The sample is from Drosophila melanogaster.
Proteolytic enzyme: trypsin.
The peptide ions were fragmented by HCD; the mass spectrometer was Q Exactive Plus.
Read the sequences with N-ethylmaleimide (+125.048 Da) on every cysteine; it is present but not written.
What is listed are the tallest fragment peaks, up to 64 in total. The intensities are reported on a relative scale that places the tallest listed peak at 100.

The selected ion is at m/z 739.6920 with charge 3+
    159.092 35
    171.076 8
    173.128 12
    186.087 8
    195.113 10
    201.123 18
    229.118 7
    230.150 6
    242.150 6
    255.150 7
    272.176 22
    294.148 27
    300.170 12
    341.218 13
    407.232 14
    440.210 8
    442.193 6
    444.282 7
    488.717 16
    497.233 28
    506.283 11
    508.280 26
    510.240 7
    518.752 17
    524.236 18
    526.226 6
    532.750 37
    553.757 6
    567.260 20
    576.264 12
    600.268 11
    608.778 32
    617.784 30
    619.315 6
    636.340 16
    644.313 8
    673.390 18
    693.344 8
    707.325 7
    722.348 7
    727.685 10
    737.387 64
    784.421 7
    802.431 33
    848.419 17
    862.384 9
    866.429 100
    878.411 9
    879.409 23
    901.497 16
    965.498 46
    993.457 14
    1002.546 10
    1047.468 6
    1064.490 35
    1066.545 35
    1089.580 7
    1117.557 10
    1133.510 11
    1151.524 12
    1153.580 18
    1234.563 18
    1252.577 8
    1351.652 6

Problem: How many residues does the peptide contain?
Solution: 19 residues.

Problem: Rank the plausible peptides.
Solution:
1. WLQHQGENASTVETQTLM(ox)K (prob. 99%)

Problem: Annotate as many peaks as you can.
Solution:
159.092 immonium W
173.128 int. TV-CO
186.087 int. QG
201.123 int. TV
229.118 int. VE
230.150 y2-CH4SO
242.150 int. LQ
272.176 a2
294.148 y2
300.170 b2
407.232 y3
440.210 b7++
444.282 y4-CH4SO
488.717 b8-NH3++
497.233 b8++
508.280 y4
524.236 b9-NH3++
532.750 b9++
567.260 b10-H2O++
576.264 b10++
617.784 b11-H2O++
619.315 y5-NH3
636.340 y5
673.390 y6-CH4SO
693.344 b5
737.387 y6
802.431 y7-CH4SO
848.419 y7-H2O
862.384 b7-NH3
866.429 y7
879.409 b7
901.497 y8-CH4SO
965.498 y8
993.457 b8
1002.546 y9-CH4SO
1047.468 b9-NH3
1064.490 b9
1066.545 y9
1089.580 y10-CH4SO
1133.510 b10-H2O
1151.524 b10
1153.580 y10
1234.563 b11-H2O
1252.577 b11
1351.652 b12

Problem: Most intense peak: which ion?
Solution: m/z 866.429 = y7; the last 7 residues (ETQTLMK), charge 1+.

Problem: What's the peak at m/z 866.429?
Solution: The ion y7 accounts for m/z 866.429: the last 7 residues (ETQTLMK), charge 1+.

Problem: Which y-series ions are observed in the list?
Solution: y2, y3, y4, y5, y6, y7, y8, y9 and y10.

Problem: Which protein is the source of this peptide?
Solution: Transport and Golgi organization protein 1 (Tango1, Q9VMA7), residues 1160 to 1178.